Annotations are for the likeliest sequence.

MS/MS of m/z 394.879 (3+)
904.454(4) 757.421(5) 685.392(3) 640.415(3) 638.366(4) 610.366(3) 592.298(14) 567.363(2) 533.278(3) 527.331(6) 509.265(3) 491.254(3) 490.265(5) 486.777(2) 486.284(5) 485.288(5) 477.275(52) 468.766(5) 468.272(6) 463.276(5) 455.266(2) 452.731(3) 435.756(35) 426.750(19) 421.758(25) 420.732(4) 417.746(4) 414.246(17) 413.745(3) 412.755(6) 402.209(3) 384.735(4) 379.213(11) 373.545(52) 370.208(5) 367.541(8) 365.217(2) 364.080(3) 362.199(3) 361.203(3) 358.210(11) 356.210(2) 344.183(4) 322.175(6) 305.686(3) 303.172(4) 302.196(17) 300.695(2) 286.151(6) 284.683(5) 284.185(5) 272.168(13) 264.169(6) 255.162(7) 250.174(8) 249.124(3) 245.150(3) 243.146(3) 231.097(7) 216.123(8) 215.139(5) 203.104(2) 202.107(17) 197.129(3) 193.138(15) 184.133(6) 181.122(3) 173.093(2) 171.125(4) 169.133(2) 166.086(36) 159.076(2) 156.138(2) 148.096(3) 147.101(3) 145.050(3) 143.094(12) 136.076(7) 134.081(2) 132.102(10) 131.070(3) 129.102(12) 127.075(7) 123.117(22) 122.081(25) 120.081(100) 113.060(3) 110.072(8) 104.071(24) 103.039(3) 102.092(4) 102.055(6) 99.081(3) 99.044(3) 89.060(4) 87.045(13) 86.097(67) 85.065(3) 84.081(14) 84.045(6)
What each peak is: y1 +F 166.086 | b2 +RE 286.151 | b3 +K 414.246 | b4 +L 527.331 | b4^2 264.169 | b6 +TE 757.421 | b6^2 379.213 | b7^2 +L 435.756 | y2-64 249.124 | y5-64 592.298 | b4-18^2 255.162 | b5-18 610.366 | b5-18^2 305.686 | b6-18^2 370.208 | b7-18^2 426.750 | prec-64^3 373.545 | int LTE 344.183 | imm E-18 84.045 | imm K-17 84.081 | imm L/I 86.097 | imm E 102.055 | imm F 120.081
Top candidate: REKLTELM[Oxidation]F
Chance of being right: 99%
Mods: oxidation on M8
Formula: C52H87N13O16S
Backbone bonds with an ion: 6 of 8
Order not shown by the fragments: R1-E2, T5-E6

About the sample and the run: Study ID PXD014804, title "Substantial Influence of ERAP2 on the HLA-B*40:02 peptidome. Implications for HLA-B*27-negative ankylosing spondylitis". The sample analysed here came from Homo sapiens. Sample details: strain: HMy2.C1R transfected with HLA-B*40:02; material: B lymphoblastoid cells; extract: HLA class I-bound peptides (W6/32 immunoaffinity, acid elution). Proteolytic digestion was not part of the sample preparation. Acquisition details: instrument Q Exactive, fragmentation HCD.